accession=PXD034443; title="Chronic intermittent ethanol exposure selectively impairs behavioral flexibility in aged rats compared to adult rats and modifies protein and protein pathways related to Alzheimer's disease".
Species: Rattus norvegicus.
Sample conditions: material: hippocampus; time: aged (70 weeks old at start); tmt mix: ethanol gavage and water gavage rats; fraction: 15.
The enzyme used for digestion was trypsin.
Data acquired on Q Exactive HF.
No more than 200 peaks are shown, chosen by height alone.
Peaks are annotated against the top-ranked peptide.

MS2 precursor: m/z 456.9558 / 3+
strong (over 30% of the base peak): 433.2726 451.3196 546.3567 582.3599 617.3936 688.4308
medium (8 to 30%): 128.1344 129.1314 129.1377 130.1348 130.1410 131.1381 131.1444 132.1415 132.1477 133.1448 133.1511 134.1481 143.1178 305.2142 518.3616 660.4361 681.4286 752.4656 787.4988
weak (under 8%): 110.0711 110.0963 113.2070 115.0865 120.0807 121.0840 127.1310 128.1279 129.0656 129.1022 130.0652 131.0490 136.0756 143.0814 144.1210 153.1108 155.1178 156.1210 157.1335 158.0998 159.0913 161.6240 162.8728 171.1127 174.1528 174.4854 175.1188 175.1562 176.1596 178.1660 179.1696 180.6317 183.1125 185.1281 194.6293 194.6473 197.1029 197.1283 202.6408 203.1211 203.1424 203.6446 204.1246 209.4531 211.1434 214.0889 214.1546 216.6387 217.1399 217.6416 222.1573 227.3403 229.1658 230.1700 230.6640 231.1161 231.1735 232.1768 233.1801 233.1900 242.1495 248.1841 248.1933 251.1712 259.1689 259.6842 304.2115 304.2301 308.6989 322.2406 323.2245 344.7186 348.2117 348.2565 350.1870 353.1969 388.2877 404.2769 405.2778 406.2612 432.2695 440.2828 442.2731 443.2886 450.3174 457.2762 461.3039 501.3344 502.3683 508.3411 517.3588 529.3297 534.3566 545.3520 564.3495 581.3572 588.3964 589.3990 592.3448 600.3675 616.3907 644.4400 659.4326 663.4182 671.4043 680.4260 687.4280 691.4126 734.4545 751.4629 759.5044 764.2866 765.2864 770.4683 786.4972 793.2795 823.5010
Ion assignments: 115.0865 internal-AA-28; 127.1310 tag reporter; 128.1279 tag reporter; 128.1344 tag reporter; 129.1314 tag reporter; 129.1377 tag reporter; 130.1348 tag reporter; 130.1410 tag reporter; 131.1381 tag reporter; 131.1444 tag reporter; 132.1415 tag reporter; 132.1477 tag reporter; 133.1448 tag reporter; 133.1511 tag reporter; 134.1481 tag reporter; 143.0814 internal-AA; 143.1178 internal-AV-28; 144.1210 internal-AV-28 isotope; 157.1335 internal-IA-28; 171.1127 internal-AV; 185.1281 internal-IA; 203.1211 internal-VM-28; 204.1246 internal-VM-28 isotope; 231.1161 internal-VM; 242.1495 internal-AAV; 305.2142 tag ion; 405.2778 a1; 433.2726 b1; 451.3196 y1; 518.3616 a2; 529.3297 b2-17; 546.3567 b2; 564.3495 y2-18; 582.3599 y2; 589.3990 a3; 600.3675 b3-17; 617.3936 b3; 660.4361 a4; 663.4182 y3-18; 671.4043 b4-17; 681.4286 y3; 688.4308 b4; 734.4545 y4-18; 752.4656 y4; 759.5044 a5; 770.4683 b5-17; 787.4988 b5; 823.5010 y5
Top candidate: [TMTpro]-QIAAVMK[TMTpro], 99%
Mods: a TMTpro tag on the N-terminus and a TMTpro tag on K7 | Elemental formula: C49[13C]14H111N11[15N]4O15S | Share of listed intensity explained: 91% | Bond coverage: 6 of 6 | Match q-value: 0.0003 | From protein: Aspartate aminotransferase, cytoplasmic (Got1, P13221) | Location: 208-214 | Organism: Rattus norvegicus | Precursor neutral mass: 1367.846 Da | Residues whose order the peaks leave open: none